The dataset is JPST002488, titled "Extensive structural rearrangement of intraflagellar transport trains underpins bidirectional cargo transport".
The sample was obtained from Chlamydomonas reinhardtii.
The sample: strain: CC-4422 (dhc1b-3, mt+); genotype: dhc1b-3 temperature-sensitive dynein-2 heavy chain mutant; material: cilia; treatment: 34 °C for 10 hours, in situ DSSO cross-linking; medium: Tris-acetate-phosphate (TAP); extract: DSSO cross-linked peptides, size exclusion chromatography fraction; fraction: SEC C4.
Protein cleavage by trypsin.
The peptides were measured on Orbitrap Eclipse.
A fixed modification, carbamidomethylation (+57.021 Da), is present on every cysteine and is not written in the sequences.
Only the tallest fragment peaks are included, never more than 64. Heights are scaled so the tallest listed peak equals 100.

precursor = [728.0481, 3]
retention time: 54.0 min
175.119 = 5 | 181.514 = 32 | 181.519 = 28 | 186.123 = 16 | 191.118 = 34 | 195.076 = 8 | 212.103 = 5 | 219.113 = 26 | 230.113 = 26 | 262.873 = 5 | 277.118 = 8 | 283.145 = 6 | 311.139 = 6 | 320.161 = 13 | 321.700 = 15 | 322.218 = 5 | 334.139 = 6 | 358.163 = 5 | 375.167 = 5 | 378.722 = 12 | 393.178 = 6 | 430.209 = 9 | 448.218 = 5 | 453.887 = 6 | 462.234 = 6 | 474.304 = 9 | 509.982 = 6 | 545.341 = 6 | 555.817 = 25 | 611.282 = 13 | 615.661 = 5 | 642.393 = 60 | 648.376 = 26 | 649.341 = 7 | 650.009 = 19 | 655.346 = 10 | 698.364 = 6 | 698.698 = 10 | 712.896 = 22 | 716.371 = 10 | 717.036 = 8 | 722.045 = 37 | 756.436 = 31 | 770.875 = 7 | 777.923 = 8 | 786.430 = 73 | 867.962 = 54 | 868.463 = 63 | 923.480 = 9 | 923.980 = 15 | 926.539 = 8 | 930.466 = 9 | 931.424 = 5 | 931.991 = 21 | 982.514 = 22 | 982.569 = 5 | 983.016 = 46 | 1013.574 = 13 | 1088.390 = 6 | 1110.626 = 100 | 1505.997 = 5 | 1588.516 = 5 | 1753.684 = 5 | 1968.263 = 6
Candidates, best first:
1. AFTQYFEGKPSGLNPASVIR | 99%
Mods: none
Chemical formula: C100H152N26O29
Calculated mass: 2181.1219 Da
Precursor mass error: +0.3 ppm
Explained intensity: 81%
Cleavages seen: 14 of 19
Protein match: AAA+ ATPase domain-containing protein (CHLRE_16g685450v5, A0A2K3CUR8)
Location: 510-529
Taxon: Chlamydomonas reinhardtii
Annotation:
| m/z | ion |
|---|---|
| 1110.626 | y11 |
| 786.430 | y15^2+ |
| 868.463 | y16^2+ 13C |
| 642.393 | y6 |
| 867.962 | y16^2+ |
| 983.016 | y18^2+ 13C |
| 722.045 | precursor-H2O^3+ |
| 191.118 | a2 |
| 756.436 | y7 |
| 230.113 | internal TQ |
| 219.113 | b2 |
| 648.376 | y13^2+ |
| 555.817 | y11^2+ |
| 982.514 | y18^2+ |
| 712.896 | y14^2+ |
| 931.991 | y17^2+ |
| 186.123 | internal GK |
| 321.700 | y6^2+ |
| 923.980 | y17-NH3^2+ 13C |
| 320.161 | b3 |
| 1013.574 | y10 |
| 611.282 | b5 |
| 378.722 | y7^2+ |
| 655.346 | y18^3+ |
| 430.209 | b4-H2O |
| 923.480 | y17-NH3^2+ |
| 474.304 | y4 |
| 777.923 | y15-NH3^2+ |
| 926.539 | y9 |
| 277.118 | internal FE |
| 770.875 | b14^2+ |
| 311.139 | internal YF |
| 283.145 | internal YF-CO |
| 393.178 | internal TQY |
| 462.234 | internal FEGK |
| 545.341 | y5 |
| 334.139 | internal FEG |
| 375.167 | internal TQY-H2O |
| 448.218 | b4 |
| 212.103 | internal NP |
| 175.119 | y1 |